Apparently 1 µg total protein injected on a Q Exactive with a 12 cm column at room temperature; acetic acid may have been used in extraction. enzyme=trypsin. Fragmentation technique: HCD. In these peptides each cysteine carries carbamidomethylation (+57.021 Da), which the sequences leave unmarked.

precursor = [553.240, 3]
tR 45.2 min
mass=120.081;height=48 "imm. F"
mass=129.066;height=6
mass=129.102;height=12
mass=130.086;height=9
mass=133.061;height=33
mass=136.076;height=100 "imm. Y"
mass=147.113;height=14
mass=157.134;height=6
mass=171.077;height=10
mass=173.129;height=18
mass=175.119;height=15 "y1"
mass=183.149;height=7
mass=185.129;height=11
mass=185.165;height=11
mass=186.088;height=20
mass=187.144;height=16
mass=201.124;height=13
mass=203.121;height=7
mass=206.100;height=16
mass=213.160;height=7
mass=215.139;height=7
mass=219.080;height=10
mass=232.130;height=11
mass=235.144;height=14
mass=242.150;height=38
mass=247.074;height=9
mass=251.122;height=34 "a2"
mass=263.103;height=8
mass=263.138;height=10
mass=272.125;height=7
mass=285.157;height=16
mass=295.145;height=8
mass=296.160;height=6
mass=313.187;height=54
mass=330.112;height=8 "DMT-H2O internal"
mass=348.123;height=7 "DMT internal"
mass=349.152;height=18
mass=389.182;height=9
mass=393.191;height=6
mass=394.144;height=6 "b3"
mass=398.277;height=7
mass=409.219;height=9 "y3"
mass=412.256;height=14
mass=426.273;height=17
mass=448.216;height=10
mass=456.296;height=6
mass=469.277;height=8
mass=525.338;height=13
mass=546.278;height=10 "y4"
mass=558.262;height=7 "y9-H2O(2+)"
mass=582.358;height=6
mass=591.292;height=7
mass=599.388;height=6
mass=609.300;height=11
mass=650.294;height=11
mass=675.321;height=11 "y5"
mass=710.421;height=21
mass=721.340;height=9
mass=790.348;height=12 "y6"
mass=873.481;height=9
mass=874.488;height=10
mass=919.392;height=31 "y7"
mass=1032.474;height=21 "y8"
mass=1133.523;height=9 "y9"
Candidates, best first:
- MFDMTIEDEHYAR 99%
Intensity explained: 35%; Bonds covered: 9 of 12; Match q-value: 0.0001; Measured neutral mass: 1656.698 Da